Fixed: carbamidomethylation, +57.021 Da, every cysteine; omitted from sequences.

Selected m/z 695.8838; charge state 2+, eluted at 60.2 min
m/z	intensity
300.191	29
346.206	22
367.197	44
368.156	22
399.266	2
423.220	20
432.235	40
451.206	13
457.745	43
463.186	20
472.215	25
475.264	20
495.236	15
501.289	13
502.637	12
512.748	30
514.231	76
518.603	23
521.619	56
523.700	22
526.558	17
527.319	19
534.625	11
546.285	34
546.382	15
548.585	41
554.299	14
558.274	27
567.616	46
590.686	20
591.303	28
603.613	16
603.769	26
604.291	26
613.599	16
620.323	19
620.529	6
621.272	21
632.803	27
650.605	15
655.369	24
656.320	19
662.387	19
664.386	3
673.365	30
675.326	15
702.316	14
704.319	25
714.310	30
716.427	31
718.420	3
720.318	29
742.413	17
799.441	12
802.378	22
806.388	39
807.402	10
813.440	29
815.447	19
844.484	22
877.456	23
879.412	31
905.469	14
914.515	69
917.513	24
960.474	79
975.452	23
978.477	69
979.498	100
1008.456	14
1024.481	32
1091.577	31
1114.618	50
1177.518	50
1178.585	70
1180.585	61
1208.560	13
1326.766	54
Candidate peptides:
1. VLSLDM(ox)GSLIAGAK (prob. 90%)
Modified residues: oxidation on M6 | Molecular formula: C60H107N15O20S | Mass error: -0.5 ppm | Intensity explained: 19% | Bonds covered: 6 of 13 | Order taken from the database: V1-L2, G7-I10, A11-K14
Peaks accounted for: 300.191 b3, 346.206 y4, 432.235 y9 2+, 546.285 y11 2+, 675.326 b6, 716.427 y8, 960.474 y10-H2O, 978.477 y10, 1091.577 y11, 1178.585 y12

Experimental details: Protein cleavage by trypsin. Mass spectrometer: timsTOF Pro.